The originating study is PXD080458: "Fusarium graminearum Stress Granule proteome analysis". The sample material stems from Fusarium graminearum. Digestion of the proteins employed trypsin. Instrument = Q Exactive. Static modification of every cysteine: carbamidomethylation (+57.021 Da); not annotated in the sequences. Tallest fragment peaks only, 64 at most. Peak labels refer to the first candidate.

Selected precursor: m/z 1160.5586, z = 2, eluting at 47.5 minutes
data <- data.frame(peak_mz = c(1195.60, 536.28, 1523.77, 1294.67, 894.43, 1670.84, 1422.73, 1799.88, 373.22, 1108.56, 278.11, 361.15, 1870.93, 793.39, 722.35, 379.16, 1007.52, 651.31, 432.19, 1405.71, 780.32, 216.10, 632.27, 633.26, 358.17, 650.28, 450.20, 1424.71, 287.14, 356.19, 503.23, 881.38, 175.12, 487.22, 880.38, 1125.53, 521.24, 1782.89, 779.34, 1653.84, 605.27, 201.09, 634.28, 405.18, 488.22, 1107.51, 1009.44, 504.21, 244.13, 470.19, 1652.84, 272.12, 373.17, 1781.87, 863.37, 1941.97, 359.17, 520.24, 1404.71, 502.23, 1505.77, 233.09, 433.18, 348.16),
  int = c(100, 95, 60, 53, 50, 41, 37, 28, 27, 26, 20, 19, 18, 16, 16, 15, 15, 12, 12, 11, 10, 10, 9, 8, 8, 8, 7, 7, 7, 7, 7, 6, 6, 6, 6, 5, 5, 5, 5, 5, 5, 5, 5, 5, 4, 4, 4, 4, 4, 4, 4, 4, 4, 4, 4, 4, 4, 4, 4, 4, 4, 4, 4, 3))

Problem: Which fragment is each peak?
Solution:
mz,ion
175.12,y1
201.09,int(AE)
216.10,int(NT)
244.13,int(TAA)
272.12,int(AAE)
278.11,b2
287.14,int(NTA)
348.16,int(AEF)
356.19,y3-17
358.17,int(NTAA)
361.15,b3-18
373.17,int(TAAE)
373.22,y3
379.16,b3
432.19,b4-18
450.20,b4
503.23,b5-18
504.21,b5-17
521.24,b5
536.28,y4
632.27,b6-18
633.26,b6-17
634.28,y5-17
650.28,b6
651.31,y5
722.35,y6
779.34,b7-18
780.32,b7-17
793.39,y7
880.38,b8-18
881.38,b8-18 13C
894.43,y8
1007.52,y9
1107.51,b10-18
1108.56,y10
1125.53,b10
1195.60,y11
1294.67,y12
1404.71,y13-18
1405.71,y13-17
1422.73,y13
1505.77,y14-18
1523.77,y14
1652.84,y15-18
1653.84,y15-18 13C
1670.84,y15
1781.87,y16-18
1782.89,y16-18 13C
1799.88,y16
1870.93,y17
1941.97,y18

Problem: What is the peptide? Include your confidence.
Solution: YNTAAEFTQVSTITAADYPTR
Conf.: 99%

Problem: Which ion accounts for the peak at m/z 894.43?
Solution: That peak, m/z 894.43, is y8: the last 8 residues (TAADYPTR), charge 1+.

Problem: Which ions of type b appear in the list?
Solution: b2, b3, b4, b5, b6 and b10.

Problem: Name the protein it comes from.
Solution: NADH:ubiquinone oxidoreductase 30kDa subunit domain-containing protein (FUG_LOCUS306178, A0A2H3H451, Gibberella zeae), residues 122 to 142.

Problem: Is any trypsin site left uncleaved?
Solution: No missed cleavages.